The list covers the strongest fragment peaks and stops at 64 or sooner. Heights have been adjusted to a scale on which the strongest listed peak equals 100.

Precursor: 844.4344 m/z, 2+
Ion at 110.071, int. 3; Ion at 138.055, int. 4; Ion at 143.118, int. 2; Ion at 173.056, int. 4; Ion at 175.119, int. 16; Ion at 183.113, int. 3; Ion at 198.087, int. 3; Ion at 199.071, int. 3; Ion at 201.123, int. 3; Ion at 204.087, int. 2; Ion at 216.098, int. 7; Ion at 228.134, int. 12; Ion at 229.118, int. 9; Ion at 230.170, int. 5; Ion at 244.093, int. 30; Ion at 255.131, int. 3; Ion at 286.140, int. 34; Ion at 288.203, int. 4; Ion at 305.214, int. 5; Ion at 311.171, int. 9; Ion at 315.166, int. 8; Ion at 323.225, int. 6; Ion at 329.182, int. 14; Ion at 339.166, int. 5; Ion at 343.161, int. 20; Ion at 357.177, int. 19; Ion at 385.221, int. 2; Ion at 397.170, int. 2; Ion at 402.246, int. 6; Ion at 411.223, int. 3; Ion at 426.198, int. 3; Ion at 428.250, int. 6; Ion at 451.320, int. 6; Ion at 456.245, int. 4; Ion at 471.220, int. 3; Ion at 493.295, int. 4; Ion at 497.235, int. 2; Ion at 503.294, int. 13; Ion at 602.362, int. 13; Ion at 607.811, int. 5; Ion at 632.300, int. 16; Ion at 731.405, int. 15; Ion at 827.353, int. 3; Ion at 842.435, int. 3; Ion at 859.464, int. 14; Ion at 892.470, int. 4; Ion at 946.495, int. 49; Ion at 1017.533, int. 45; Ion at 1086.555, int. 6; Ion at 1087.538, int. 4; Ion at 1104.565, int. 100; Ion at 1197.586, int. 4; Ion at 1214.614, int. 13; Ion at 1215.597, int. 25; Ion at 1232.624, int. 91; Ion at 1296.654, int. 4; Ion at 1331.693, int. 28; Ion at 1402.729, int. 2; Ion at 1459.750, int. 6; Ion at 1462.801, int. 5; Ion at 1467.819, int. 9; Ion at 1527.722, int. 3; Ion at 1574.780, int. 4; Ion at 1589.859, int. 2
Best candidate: IDGAVQSASQEVTNLR (firm, 99%)
Mods: none; Elemental formula: C69H118N22O27; Theoretical neutral mass: 1686.8537 Da; Bond coverage: 15 of 15; Protein match: Kazrin (Kazn, Q5FWS6); Location: 12-27; Protein's organism: Rattus norvegicus; Neutral mass: 1686.854 Da; Residues whose order the peaks leave open: none
Ion assignments: int DG = 173.06, y1 = 175.12, int QS-H2O = 198.09, a2 = 201.12, int QS = 216.10, int VQ = 228.13, b2 = 229.12, int DGA = 244.09, b3 = 286.14, y2 = 288.20, int VQS = 315.17, a4 = 329.18, b4-H2O = 339.17, int DGAV = 343.16, b4 = 357.18, y3-NH3 = 385.22, y3 = 402.25, a5 = 428.25, b5 = 456.25, y4 = 503.29, y5 = 602.36, y11-H2O++ = 607.81, y6 = 731.41, y7-NH3 = 842.44, y7 = 859.46, y8 = 946.50, y9 = 1017.53, y10-H2O = 1086.56, y10-NH3 = 1087.54, y10 = 1104.57, y11-H2O = 1214.61, y11-NH3 = 1215.60, y11 = 1232.62, y12 = 1331.69, y13 = 1402.73, y14 = 1459.75, y15 = 1574.78

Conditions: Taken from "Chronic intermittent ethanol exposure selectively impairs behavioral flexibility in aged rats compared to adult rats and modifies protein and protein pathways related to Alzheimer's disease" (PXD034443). Taxon: Rattus norvegicus. Sample conditions: material: hippocampus; time: young adult (8 weeks old at start); tmt mix: ethanol gavage and water gavage rats; fraction: 5. The peptides come from proteins digested with trypsin. Spectrometer: Q Exactive HF.